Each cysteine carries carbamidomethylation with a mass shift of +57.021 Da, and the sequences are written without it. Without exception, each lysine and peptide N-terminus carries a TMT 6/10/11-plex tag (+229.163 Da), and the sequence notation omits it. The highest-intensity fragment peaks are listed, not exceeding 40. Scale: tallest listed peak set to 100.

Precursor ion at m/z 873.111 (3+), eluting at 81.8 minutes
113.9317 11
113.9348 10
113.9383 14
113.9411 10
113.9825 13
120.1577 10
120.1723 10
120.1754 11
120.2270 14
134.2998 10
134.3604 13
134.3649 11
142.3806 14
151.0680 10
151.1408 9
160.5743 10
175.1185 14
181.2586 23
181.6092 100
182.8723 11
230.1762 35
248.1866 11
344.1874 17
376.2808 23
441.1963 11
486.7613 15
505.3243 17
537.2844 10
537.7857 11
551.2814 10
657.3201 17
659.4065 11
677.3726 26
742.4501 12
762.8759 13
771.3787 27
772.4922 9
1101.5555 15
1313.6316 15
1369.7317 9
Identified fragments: 344.1874 (b4²⁺), 376.2808 (y1), 486.7613 (b6²⁺), 505.3243 (y2), 551.2814 (b7²⁺), 657.3201 (b9²⁺), 677.3726 (y4), 762.8759 (b11-NH3²⁺), 771.3787 (b11²⁺), 1101.5555 (b7), 1313.6316 (b9)
Candidate: GREDVWEPDLDVNWGDEK
Est. probability: 0.90
Modifications: only the fixed ones; Theoretical neutral mass: 2616.2862 Da; Backbone bonds with an ion: 8 of 17; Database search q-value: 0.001; Source protein: Catalase-peroxidase 1 (katG1, Q7A978); Position in protein: 184-201; Precursor neutral mass: 2616.311 Da; Peptide ends: one end was not made by the enzyme; Residues whose order the peaks leave open: G1-D4, V5-W6, P8-D9, L10-D11, V12-W14, G15-D16

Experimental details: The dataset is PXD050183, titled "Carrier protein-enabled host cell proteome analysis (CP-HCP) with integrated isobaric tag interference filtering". Sampled organism(s): Escherichia coli. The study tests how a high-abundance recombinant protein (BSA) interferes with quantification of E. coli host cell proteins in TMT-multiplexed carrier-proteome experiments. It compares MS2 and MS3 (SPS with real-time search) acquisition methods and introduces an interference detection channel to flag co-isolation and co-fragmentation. The proteins were cleaved with trypsin. Instrument: Orbitrap Fusion (fragmentation by HCD).